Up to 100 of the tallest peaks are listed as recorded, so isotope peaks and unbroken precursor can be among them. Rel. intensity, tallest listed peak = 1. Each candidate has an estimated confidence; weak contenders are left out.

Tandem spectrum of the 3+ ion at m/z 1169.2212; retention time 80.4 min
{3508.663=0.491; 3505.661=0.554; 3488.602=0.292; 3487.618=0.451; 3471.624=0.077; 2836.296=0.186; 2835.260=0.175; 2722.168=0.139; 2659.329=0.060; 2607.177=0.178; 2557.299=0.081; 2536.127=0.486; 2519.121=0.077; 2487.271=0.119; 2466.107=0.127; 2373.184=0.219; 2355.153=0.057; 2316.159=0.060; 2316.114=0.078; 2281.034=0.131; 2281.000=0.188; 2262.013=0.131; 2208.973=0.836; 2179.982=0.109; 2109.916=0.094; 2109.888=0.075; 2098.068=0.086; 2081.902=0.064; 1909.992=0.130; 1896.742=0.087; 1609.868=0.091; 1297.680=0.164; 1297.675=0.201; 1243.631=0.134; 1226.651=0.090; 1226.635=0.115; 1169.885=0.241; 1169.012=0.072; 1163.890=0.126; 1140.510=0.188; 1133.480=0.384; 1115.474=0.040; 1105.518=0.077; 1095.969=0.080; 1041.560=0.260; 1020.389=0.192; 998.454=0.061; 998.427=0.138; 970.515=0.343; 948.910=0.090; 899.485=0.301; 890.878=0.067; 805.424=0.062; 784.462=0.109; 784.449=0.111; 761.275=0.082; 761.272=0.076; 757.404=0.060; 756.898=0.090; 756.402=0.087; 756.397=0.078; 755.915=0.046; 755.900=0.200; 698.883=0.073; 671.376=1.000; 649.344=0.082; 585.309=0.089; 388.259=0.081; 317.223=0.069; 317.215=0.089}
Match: SADPQDM(+15.99)STALGW(+31.99)STSNVVNVAGQAADLPDAAVAK
Conf.: 80%
Alternative assignments: none close
Neutral mass: 3504.642 Da
Peak annotations:
y3 317.215
y4 388.259
y12²⁺ 585.309
y14²⁺ 649.344
y7 671.376
y15²⁺ 698.883
y16²⁺ 755.900
y16²⁺ 13C 756.397
y16²⁺ 13C 756.402
y16²⁺ 13C2 756.898
y16²⁺ 13C3 757.404
b7 761.275
y8 784.462
y17²⁺ 805.424
y9 899.485
y10 970.515
b10 1020.389
y11 1041.560
b11-H2O 1115.474
b11 1133.480
y13 1226.635
y25²⁺ 1243.631
y14 1297.675
y17 1609.868
y20 1909.992
a20 2081.902
y22 2098.068
b20 2109.916
b21 2208.973
b22-H2O 2262.013
y23 2316.159
y24-H2O 2355.153
y24 2373.184
b25-NH3 2519.121
b25 2536.127
y26 2557.299
b26 2607.177
b27 2722.168
b28 2835.260
parent 3505.661

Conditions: Peptides were produced with trypsin as the protease. Note that the instrument was timsTOF HT.